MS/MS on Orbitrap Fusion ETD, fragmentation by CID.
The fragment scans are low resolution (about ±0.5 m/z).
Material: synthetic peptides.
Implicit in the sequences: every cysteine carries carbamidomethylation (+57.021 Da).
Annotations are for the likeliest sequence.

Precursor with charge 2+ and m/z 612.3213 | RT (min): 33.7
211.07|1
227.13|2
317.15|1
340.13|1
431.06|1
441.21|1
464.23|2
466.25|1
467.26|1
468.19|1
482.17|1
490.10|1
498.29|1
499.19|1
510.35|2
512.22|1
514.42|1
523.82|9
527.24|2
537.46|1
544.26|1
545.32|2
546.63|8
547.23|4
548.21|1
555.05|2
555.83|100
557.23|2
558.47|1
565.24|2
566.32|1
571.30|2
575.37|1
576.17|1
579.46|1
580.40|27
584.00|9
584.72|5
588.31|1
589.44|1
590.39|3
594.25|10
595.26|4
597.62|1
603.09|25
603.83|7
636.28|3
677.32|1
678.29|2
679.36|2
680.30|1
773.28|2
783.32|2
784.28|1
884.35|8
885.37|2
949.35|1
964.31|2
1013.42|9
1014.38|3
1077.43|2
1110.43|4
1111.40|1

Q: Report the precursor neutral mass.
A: With 1.00728 as the proton mass, (m/z − 1.00728) × 2 = 1222.628 Da.

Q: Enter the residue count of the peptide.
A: 11 residues long.

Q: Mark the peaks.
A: {"y4": 464.23, "y6 +AT": 636.28, "y7 +M(+15.99)": 783.32, "y8 +T": 884.35, "y9 +E": 1013.42, "y10 +P": 1110.43, "y10^2": 555.83, "b10": 1077.43, "y5-H2O": 547.23, "y10-H2O^2": 546.63, "precursor-H2O^2": 603.09, "y7 isotope": 784.28, "y8 isotope": 885.37, "y9 isotope": 1014.38, "y10 isotope": 1111.40}

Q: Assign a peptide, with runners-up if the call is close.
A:
#1 IPETM(+15.99)ATFGLK | 99%

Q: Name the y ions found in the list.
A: y4, y6, y7, y8, y9 and y10.